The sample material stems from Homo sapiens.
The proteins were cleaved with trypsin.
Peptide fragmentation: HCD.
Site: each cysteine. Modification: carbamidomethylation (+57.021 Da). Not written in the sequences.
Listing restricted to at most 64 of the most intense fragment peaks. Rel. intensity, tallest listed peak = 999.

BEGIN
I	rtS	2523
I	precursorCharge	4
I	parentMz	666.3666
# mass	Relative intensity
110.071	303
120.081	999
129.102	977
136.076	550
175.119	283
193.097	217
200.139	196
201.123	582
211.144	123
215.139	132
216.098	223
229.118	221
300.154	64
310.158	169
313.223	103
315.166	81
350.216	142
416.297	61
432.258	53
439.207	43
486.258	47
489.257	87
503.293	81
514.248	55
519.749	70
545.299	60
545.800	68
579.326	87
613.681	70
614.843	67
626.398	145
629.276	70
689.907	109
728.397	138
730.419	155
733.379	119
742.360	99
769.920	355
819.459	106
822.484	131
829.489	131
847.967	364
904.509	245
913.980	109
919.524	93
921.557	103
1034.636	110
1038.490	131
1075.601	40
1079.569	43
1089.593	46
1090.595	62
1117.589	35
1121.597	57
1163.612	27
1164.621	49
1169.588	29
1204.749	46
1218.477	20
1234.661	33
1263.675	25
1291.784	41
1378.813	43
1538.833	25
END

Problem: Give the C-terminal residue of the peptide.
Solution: R, that is, arginine.

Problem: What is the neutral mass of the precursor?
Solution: Result 2661.437 Da; calc: (m/z − 1.00728) × 4.

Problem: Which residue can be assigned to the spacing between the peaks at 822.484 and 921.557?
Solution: Observed 99.073, residue mass 99.068, matched to valine (V).

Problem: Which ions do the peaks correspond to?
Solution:
136.076	imm(Y)
175.119	y1
200.139	y3-NH3++
201.123	a2
229.118	b2
300.154	LEG internal
416.297	y3
486.258	a5
514.248	b5
629.276	b6
689.907	y12++
742.360	b7
769.920	y13++
819.459	y14++
822.484	y6
847.967	y15++
904.509	y16++
921.557	y7
1034.636	y8
1204.749	y10
1291.784	y11
1378.813	y12
1538.833	y13

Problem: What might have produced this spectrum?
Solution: DLEGVDIILGVCSSGLLVYKDKLR
Probability correct: 99%
Alternative assignments: -

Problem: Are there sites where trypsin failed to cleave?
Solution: Missed after K20 and K22; count 2.